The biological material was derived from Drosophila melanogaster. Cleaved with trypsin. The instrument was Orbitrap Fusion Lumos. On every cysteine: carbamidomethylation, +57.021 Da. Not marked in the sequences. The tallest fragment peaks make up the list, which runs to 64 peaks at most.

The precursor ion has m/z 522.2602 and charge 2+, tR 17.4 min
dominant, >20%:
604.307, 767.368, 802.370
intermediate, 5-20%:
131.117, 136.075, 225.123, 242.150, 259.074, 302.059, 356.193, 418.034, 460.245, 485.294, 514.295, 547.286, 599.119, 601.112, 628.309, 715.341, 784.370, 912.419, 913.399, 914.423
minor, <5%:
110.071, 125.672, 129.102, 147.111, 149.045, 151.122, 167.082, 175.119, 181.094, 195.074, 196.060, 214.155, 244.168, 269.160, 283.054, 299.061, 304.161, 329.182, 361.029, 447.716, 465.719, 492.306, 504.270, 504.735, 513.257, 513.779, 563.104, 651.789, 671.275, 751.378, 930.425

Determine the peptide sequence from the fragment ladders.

The precursor ion (m/z 522.2602, charge 2+) has a neutral mass of 1042.506 Da.

y ladder from the C-terminus, baseline water + proton = 19.018:
y2 269.160: +250.142 = a gap that fits H + L/I (order open)
y3 356.193: +87.033 = S
y ion 628.309: +272.116 = unidentified residues
y ion 715.341: +87.032 = S
y ion 802.370: +87.029 = S
y ion 930.425: +128.055 = Q
Final y -> MH+: 113.09 = L/I

b series, N-terminal end first, starting from the mass of a proton (1.007):
b2 242.150: +241.143 = a gap that fits L/I + Q (order open)
b3 329.182: +87.032 = S
b ion 912.419: +583.237 = unidentified residues
Spacing between the final b ion and MH+ minus water: 113.08 = L/I

Joining the ladders at b 912.419 and y 269.160: 137.06 = H

Together the steps give LQSS<272.116>SHL, with each open stretch written as its mass. Any L could be I.

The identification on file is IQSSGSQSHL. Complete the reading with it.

- GSQ: calculated 272.112, observed 272.116
Total: 1042.504 Da calculated, 1042.506 Da from the precursor.

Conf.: very strong
Ion assignments: 110.071 (Imm-H); 214.155 (a(2)); 225.123 (b(2)-NH3); 242.150 (b(2)); 269.160 (y(2)); 329.182 (b(3)); 356.193 (y(3)); 465.719 (y(9)^2); 513.257 (parent-H2O^2); 628.309 (y(6)); 715.341 (y(7)); 784.370 (y(8)-H2O); 802.370 (y(8)); 912.419 (b(9)); 913.399 (y(9)-NH3); 930.425 (y(9))